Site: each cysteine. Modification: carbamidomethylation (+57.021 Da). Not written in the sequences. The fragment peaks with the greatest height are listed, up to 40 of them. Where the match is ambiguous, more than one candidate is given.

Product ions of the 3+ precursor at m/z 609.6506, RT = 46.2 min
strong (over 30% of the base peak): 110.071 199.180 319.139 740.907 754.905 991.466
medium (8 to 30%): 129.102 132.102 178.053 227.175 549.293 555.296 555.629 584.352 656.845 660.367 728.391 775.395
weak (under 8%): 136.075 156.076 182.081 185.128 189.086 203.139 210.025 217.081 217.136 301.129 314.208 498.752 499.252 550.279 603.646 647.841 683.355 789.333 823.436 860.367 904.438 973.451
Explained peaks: imm H (110.071); imm Y (136.075); y1 (182.081); y2-H2O (301.129); y2 (319.139); b8-NH3²⁺ (498.752); y9²⁺ (550.279); prec-H2O³⁺ (603.646); b11-H2O²⁺ (647.841); b11²⁺ (656.845); b6 (728.391); b13²⁺ (754.905); b14²⁺ (823.436)
Plausible peptides:
1. LRSLEEERTPTPVHY, 90%
Theoretical neutral mass: 1825.9323 Da; Mass error: -1.3 ppm; Backbone bonds with an ion: 4 of 14; Source protein: Large ribosomal subunit protein bL28m (MRPL28, Q13084); Position in protein: 29-43; Organism: Homo sapiens; Observed mass: 1825.930 Da; Order not fixed by the main ion series: L1-E6, E7-T11, P12-V13

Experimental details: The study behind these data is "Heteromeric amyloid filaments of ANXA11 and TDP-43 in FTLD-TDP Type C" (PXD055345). Biological source: Homo sapiens. The sample: material: prefrontal cortex, sarkosyl-insoluble filament extract; clinical group: FTLD-TDP type C; extract: sarkosyl-insoluble, chymotrypsin digest; fraction: 2. The protein sample was treated with chymotrypsin for digestion. Run on Q Exactive Plus, fragmented with HCD.